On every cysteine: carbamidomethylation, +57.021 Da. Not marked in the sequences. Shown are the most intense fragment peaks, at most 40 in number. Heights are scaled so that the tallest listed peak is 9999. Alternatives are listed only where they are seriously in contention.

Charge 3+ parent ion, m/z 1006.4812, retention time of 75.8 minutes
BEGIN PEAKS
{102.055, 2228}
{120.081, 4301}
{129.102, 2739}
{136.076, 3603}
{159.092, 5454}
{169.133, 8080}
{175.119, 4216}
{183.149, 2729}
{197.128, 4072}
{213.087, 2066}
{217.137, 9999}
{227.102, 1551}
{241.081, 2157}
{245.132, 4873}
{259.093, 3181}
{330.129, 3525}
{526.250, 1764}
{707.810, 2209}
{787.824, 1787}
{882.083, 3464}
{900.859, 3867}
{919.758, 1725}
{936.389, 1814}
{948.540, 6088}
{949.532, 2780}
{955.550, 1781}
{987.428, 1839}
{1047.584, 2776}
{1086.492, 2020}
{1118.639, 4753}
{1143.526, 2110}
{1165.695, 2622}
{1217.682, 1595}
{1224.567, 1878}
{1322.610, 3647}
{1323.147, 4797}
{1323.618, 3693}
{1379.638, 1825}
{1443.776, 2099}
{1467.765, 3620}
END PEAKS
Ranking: {"LMEPVYLCEIQCPEVAVGGIYGVLNR with a calcium ion in place of two protons (+37.947 Da) (unlocalised)": "40%"}
What each peak is: 217.137 -> a2; 948.540 -> y9; 245.132 -> b2; 1118.639 -> y11; 175.119 -> y1; 1322.610 -> y23(2+); 136.076 -> imm(Y); 882.083 -> y23(3+); 1047.584 -> y10; 102.055 -> imm(E); 1443.776 -> y14; 1086.492 -> y19(2+); 1224.567 -> y21(2+); 1217.682 -> y12

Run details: The protease used was trypsin. Instrument: Q Exactive Plus; fragmentation: HCD.